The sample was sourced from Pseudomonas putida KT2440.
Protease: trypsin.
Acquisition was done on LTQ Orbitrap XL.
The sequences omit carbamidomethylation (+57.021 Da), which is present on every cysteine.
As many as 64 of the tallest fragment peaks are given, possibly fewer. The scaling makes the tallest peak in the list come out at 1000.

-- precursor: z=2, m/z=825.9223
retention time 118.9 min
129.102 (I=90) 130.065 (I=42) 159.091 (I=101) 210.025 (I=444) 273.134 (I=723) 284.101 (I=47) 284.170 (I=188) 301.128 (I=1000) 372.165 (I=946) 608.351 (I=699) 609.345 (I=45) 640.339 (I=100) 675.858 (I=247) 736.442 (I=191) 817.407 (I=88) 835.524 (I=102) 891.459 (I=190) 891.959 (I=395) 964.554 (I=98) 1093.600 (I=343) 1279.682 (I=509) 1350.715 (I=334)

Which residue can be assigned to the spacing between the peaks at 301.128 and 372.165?
The distance between the peaks is 71.037, which fits the residue mass of alanine (A), 71.037.

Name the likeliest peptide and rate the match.
NWAWEEVKPQVHK
Confidence: confident, 99%
Runners-up: none

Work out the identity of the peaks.
129.10 is y1-H2O | 159.09 is immonium W | 273.13 is a2 | 284.10 is b2-NH3 | 284.17 is y2 | 301.13 is b2 | 372.17 is b3 | 608.35 is y5 | 640.34 is y10^2 | 675.86 is y11^2 | 736.44 is y6 | 817.41 is parent-NH3^2 | 835.52 is y7 | 964.55 is y8 | 1093.60 is y9 | 1279.68 is y10 | 1350.72 is y11

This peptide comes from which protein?
Adenosylhomocysteinase (ahcY, A5WA09), residues 336 to 348.

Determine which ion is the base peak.
m/z 301.128 is identified as b2, representing the first 2 residues (NW), charge 1+.

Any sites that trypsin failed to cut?
None were missed.